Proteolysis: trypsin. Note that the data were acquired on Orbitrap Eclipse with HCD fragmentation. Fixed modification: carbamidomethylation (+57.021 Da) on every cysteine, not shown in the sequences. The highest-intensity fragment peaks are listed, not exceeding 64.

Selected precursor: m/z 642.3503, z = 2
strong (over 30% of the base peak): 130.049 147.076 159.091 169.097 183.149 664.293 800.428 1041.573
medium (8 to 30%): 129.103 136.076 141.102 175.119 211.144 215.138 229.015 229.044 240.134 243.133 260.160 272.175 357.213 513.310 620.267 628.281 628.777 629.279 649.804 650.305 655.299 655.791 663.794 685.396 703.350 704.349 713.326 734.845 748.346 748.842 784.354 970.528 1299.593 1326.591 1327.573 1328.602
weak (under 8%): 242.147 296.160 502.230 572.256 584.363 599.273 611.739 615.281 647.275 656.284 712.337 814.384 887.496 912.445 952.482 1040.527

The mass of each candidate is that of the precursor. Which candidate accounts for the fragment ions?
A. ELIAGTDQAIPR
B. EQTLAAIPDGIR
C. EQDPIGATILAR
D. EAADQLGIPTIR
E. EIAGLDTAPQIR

It is E, EIAGLDTAPQIR. Matching b and y ions: 6 for A, 1 for B, 1 for C, 1 for D and 8 for E.

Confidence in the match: 0.99
Identified fragments:
ion	m/z
y1	175.12
a2	215.14
b2	243.13
b3-H2O	296.16
y4	513.31
y5	584.36
y6	685.40
y7	800.43
y9	970.53
y10	1041.57